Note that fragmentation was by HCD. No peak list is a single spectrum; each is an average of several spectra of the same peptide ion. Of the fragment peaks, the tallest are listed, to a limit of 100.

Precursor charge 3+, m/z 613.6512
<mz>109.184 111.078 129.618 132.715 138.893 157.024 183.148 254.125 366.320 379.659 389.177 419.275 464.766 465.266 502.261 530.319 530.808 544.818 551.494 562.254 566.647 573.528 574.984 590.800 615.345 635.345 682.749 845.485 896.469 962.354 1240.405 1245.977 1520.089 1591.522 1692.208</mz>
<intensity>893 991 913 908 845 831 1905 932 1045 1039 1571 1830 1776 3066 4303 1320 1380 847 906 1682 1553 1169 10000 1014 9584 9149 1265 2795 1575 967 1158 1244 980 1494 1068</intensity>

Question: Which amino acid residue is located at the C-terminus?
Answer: Lysine, i.e. K.

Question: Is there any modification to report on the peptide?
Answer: The answer is yes: an iTRAQ 4-plex tag on the N-terminus, phosphorylation on T7 and an iTRAQ 4-plex tag on K13.

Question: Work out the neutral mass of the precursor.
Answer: 1837.932 Da = 3 × (m/z − 1.00728).

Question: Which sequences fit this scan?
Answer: (+144.10)-DEILPTT(+79.97)PISEQK(+144.10)
Estimated probability: 90%
Close rivals: (+144.10)-DEILPT(+79.97)TPISEQK(+144.10) - 10%
These differ only in where the modification sits.

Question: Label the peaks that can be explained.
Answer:
389.18: b2
419.28: y2
464.77: y7-H3PO4++
502.26: b3
615.35: b4
635.35: y4
845.49: y6

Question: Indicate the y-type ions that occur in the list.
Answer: y2, y4 and y6.

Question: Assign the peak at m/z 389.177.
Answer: At m/z 389.177 the ion is b2, which denotes the first 2 residues (DE), charge 1+.

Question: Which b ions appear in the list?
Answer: b2, b3 and b4.